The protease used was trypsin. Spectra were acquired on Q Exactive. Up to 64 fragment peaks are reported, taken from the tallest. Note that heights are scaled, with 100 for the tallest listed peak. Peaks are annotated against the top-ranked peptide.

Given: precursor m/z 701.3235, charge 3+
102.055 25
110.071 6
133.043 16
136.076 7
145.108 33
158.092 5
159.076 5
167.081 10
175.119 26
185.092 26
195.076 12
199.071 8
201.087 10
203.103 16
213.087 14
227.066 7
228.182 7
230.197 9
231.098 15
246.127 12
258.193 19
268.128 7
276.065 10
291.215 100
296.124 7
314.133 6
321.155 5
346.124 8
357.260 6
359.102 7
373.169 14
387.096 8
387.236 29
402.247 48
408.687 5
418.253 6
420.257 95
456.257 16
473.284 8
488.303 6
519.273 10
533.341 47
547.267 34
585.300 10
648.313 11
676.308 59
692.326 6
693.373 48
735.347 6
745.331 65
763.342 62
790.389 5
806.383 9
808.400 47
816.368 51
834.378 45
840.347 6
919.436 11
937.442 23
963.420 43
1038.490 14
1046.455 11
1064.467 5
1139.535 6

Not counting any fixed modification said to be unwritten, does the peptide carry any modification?
The answer is yes: an iTRAQ 4-plex tag on the N-terminus, carbamidomethylation on C3, carbamidomethylation on C12 and an iTRAQ 4-plex tag on K15.

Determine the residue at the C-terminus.
It is lysine (K).

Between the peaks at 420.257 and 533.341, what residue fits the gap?
Observed 113.084, residue mass 113.084, matched to leucine or isoleucine (L/I).

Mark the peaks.
102.055 (E immonium), 133.043 (C(cam) immonium), 145.108 (whole tag), 159.076 (SA internal), 185.092 (TT-H2O internal), 201.087 (AE internal), 203.103 (TT internal), 213.087 (ET-H2O internal), 230.197 (a1), 231.098 (ET internal), 258.193 (b1), 276.065 (DC[Carbamidomethyl] internal), 291.215 (y1), 346.124 (TED internal), 387.236 (b2), 402.247 (y2-H2O), 420.257 (y2), 519.273 (a3), 533.341 (y3), 547.267 (b3), 648.313 (a4), 676.308 (b4), 693.373 (y4), 735.347 (a5), 745.331 (b5-H2O), 763.342 (b5), 790.389 (y5-H2O), 806.383 (a6), 808.400 (y5), 816.368 (b6-H2O), 834.378 (b6), 919.436 (y6-H2O), 937.442 (y6), 963.420 (b7), 1038.490 (y7), 1046.455 (b8-H2O), 1064.467 (b8), 1139.535 (y8)

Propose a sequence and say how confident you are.
[iTRAQ4plex]-IEC[Carbamidomethyl]ESAETTEDC[Carbamidomethyl]IEK[iTRAQ4plex] [near certain]

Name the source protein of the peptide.
Serotransferrin (Tf, Q921I1), residues 384 to 398; it is shared, with other genes numbering 1.